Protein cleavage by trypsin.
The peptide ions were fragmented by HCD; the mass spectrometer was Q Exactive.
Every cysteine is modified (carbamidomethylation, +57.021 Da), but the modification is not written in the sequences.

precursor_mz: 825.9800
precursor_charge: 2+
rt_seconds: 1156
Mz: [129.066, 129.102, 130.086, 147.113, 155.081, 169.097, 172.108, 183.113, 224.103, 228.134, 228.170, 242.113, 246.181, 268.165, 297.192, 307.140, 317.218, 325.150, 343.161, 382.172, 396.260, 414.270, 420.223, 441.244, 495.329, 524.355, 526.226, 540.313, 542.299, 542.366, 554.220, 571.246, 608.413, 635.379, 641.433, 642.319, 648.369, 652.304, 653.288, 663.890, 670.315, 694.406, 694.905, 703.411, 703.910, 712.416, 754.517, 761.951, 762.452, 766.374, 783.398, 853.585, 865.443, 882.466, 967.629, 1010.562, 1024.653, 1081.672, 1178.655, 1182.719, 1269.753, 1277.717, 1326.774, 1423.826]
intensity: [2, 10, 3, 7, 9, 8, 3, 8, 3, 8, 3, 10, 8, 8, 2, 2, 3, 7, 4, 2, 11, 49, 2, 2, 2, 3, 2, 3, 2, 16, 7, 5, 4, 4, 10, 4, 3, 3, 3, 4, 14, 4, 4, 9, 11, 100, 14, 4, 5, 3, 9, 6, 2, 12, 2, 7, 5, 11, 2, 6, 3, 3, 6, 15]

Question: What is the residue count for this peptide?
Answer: Peptide length = 18 residues.

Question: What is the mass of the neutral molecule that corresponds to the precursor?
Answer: A neutral mass of 1649.945 Da follows from (m/z − 1.00728) × 2.

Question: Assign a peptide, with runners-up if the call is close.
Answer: GAVPGSTGGNVIVKPAVK
Conf.: confident, 99%

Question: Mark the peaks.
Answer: 147.11 y1, 246.18 y2, 317.22 y3, 414.27 y4, 542.37 y5, 641.43 y6, 754.52 y7, 853.59 y8, 967.63 y9, 1024.65 y10, 1081.67 y11, 1182.72 y12, 1269.75 y13, 635.38 y13²⁺, 1326.77 y14, 663.89 y14²⁺, 1423.83 y15, 712.42 y15²⁺, 761.95 y16²⁺, 129.07 b2, 228.13 b3, 129.10 y1-H2O, 130.09 y1-NH3, 228.17 y2-H2O, 396.26 y4-H2O, 703.41 y15-H2O²⁺, 155.08 internal PG, 169.10 internal PA, 224.10 internal PGS-H2O, 242.11 internal PGS, 268.17 internal AVP, 297.19 internal KPA, 343.16 internal PGST, 703.91 y15-H2O²⁺ iso1, 762.45 y16²⁺ iso1

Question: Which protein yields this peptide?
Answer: Large ribosomal subunit protein uL3 (rplC, B6EPS5), residues 191 to 208.

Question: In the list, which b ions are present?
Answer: b2 and b3.

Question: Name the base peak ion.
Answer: The peak at m/z 712.416 is the ion y15²⁺, which here means the last 15 residues (PGSTGGNVIVKPAVK), charge 2+.